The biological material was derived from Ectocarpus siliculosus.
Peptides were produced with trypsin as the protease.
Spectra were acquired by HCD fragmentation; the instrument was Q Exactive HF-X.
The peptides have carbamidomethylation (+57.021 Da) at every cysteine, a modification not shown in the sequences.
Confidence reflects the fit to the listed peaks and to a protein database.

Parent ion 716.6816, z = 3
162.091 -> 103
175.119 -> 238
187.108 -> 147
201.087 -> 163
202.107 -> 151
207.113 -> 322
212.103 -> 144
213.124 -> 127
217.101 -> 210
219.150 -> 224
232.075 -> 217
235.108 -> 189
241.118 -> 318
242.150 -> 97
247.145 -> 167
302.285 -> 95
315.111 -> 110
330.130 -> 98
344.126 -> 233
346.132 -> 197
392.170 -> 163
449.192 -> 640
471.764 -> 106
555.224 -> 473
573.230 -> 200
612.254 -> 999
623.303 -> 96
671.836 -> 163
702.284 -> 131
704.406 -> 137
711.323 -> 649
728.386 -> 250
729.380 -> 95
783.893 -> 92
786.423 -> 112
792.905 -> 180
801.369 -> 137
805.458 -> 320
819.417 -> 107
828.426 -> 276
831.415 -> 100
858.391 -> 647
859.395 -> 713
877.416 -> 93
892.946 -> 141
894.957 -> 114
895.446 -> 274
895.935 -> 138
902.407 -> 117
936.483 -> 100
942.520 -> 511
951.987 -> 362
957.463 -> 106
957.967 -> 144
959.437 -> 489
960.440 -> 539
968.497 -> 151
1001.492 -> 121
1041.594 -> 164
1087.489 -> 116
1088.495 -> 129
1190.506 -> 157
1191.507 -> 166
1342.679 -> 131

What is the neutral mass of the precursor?
Computed: 2147.023 Da. Method: (m/z − 1.00728) × 3.

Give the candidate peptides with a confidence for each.
FSEEAELDDAVHTALLTMR [99%]

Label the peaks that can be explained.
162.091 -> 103 none
175.119 -> 238 y1
187.108 -> 147 none
201.087 -> 163 none
202.107 -> 151 none
207.113 -> 322 a2
212.103 -> 144 none
213.124 -> 127 none
217.101 -> 210 b2-H2O
219.150 -> 224 none
232.075 -> 217 none
235.108 -> 189 b2
241.118 -> 318 none
242.150 -> 97 none
247.145 -> 167 none
302.285 -> 95 none
315.111 -> 110 none
330.130 -> 98 int(EEA)
344.126 -> 233 none
346.132 -> 197 none
392.170 -> 163 none
449.192 -> 640 none
471.764 -> 106 y8 2+
555.224 -> 473 none
573.230 -> 200 none
612.254 -> 999 none
623.303 -> 96 none
671.836 -> 163 y12 2+
702.284 -> 131 none
704.406 -> 137 y6
711.323 -> 649 none
728.386 -> 250 y13 2+
729.380 -> 95 none
783.893 -> 92 y14-H2O 2+
786.423 -> 112 none
792.905 -> 180 y14 2+
801.369 -> 137 none
805.458 -> 320 y7
819.417 -> 107 y15-H2O 2+
828.426 -> 276 y15 2+
831.415 -> 100 none
858.391 -> 647 none
859.395 -> 713 none
877.416 -> 93 none
892.946 -> 141 y16 2+
894.957 -> 114 none
895.446 -> 274 none
895.935 -> 138 none
902.407 -> 117 none
936.483 -> 100 none
942.520 -> 511 y8
951.987 -> 362 none
957.463 -> 106 y17 2+
957.967 -> 144 y17 2+ isotope
959.437 -> 489 none
960.440 -> 539 none
968.497 -> 151 none
1001.492 -> 121 none
1041.594 -> 164 y9
1087.489 -> 116 none
1088.495 -> 129 none
1190.506 -> 157 none
1191.507 -> 166 none
1342.679 -> 131 y12

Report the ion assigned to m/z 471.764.
The ion y8 2+ gives the peak at m/z 471.764; it corresponds to the last 8 residues (HTALLTMR), charge 2+.

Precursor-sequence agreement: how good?
The error is +1.2 ppm relative to the theoretical m/z of 716.6808.